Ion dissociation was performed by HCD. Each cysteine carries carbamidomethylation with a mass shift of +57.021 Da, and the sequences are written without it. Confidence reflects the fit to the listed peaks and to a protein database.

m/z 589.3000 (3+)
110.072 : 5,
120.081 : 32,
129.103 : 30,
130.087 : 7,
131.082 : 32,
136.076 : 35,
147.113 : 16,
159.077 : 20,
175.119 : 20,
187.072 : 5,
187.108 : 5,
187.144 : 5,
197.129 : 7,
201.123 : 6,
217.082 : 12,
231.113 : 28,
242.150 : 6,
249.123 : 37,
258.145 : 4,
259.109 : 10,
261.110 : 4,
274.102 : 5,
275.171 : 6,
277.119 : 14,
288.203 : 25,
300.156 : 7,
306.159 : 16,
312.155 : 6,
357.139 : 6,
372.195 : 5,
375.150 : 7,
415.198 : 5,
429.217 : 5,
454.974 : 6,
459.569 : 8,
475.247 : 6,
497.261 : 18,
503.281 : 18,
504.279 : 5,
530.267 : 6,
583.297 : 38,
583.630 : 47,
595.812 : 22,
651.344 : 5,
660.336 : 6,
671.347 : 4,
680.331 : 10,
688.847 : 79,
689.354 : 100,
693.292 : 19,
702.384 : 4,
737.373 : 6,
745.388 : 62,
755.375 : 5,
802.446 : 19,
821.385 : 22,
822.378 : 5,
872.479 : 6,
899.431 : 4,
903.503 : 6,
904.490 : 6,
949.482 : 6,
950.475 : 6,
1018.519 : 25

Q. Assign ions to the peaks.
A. 175.12 -> y1; 306.16 -> y2; 693.29 -> y5; 821.39 -> y6; 949.48 -> y7; 475.25 -> y7(2+); 595.81 -> y9(2+); 660.34 -> y10(2+); 688.85 -> y11(2+); 459.57 -> y11(3+); 745.39 -> y12(2+); 497.26 -> y12(3+); 277.12 -> b2; 689.35 -> b6; 530.27 -> y8-18(2+); 680.33 -> y11-17(2+); 259.11 -> b2-18; 372.20 -> b3-18; 429.22 -> b4-18; 671.35 -> b6-18; 249.12 -> a2; 583.30 -> precursor-18(3+); 583.63 -> precursor-17(3+); 159.08 -> int(GE-28); 187.07 -> int(GE); 242.15 -> int(LQ); 258.15 -> int(KE); 300.16 -> int(LGE); 120.08 -> imm. F

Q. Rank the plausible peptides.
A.
#1 EFLGELQKKEEEMR, probability 0.99